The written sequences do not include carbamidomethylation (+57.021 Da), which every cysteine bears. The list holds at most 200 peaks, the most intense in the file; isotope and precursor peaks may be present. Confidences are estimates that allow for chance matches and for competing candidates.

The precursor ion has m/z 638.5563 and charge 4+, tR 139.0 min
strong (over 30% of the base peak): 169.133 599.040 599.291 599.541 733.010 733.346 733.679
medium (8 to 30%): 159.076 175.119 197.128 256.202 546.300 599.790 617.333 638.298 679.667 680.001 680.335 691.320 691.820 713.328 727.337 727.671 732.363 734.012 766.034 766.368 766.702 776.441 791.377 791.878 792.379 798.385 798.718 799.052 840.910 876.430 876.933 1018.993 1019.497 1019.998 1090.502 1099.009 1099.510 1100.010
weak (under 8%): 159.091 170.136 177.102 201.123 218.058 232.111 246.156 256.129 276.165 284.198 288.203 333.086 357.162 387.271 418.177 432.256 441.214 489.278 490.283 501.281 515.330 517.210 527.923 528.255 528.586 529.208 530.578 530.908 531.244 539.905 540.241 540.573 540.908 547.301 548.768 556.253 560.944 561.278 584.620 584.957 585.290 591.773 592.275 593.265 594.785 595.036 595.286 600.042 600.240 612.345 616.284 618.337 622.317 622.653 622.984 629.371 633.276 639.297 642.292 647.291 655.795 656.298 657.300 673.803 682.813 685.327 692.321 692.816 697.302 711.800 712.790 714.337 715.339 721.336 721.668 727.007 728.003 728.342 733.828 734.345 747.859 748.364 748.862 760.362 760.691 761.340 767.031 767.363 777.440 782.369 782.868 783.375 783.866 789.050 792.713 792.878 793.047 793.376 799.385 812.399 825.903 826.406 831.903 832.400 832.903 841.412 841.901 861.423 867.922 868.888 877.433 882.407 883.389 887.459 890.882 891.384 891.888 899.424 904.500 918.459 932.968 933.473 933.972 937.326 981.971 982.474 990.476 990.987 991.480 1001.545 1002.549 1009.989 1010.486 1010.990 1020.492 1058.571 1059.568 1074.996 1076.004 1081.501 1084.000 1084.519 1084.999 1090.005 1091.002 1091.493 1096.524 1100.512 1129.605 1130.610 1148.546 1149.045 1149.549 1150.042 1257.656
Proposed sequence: unidentified

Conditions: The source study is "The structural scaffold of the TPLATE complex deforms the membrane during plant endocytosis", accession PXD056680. Species sampled: Arabidopsis thaliana. Digestion enzyme: trypsin.